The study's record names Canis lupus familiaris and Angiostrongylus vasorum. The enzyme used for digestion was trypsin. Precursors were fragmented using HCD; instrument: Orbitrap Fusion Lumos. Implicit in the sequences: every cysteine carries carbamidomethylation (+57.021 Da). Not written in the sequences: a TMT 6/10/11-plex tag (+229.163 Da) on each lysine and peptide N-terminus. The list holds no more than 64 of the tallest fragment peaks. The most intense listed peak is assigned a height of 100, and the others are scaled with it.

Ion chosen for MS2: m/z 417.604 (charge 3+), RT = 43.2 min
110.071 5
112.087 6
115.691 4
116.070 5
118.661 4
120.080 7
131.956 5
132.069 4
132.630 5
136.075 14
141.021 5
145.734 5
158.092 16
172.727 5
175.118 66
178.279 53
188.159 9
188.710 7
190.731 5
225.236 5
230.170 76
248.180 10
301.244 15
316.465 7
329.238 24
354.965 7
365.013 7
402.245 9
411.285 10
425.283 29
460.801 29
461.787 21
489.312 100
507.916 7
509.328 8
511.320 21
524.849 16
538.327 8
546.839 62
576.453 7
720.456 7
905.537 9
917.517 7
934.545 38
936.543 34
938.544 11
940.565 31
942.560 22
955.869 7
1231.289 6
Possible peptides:
* VYKAGVR: fairly high
Modifications: only the fixed ones
Chemical formula: C52[13C]8H101N13[15N]2O13
Intensity explained: 47%
Cleavages seen: 5 of 6
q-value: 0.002
Order not shown by the fragments: Y2-K3
Assigned peaks: 112.087 = immonium R-NH3, 136.075 = immonium Y, 158.092 = y1-NH3, 175.118 = y1, 230.170 = tag ion, 301.244 = a1, 329.238 = b1, 402.245 = y4, 425.283 = b3^2, 460.801 = b4^2, 461.787 = y6^2, 489.312 = b5^2, 905.537 = y6-NH3